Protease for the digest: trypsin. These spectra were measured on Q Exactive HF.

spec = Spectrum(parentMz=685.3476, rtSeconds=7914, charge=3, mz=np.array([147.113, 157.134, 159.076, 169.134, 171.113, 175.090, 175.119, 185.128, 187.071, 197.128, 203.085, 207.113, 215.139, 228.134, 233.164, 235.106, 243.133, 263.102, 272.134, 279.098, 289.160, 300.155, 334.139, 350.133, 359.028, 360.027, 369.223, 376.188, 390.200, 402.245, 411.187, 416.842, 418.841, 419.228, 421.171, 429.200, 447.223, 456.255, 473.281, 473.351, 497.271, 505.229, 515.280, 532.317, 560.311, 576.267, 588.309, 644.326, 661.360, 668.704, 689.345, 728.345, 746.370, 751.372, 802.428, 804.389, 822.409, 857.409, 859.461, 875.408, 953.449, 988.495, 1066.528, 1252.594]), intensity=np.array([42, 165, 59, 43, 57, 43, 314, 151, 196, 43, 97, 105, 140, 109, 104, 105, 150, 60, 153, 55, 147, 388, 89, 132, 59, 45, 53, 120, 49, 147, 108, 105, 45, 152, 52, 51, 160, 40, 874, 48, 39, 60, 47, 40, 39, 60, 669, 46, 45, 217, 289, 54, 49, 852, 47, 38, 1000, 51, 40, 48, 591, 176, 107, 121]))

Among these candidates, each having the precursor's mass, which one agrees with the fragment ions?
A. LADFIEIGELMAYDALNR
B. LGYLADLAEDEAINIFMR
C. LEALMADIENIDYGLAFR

It's A: LADFIEIGELMAYDALNR.

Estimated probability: 99%
Matched peaks: 157.134: a2, 159.076: internal AD-CO, 171.113: internal IG, 175.090: internal MA-CO, 175.119: y1, 185.128: b2, 187.071: internal AD, 203.085: internal MA, 207.113: internal AY-CO, 215.139: internal IE-CO, 228.134: internal LN, 235.106: internal AY, 243.133: internal IE, 263.102: internal DF, 272.134: y2-NH3, 279.098: internal YD, 289.160: y2, 300.155: b3, 334.139: internal ADF, 350.133: internal AYD, 376.188: y6++, 390.200: internal FIE, 402.245: y3, 419.228: a4, 421.171: internal AYDA, 429.200: internal EIGE, 447.223: b4, 456.255: y4-NH3, 473.281: y4, 505.229: internal DFIE, 560.311: b5, 588.309: y5, 689.345: b6, 751.372: y6, 802.428: b7, 822.409: y7, 859.461: b8, 953.449: y8, 988.495: b9, 1066.528: y9, 1252.594: y11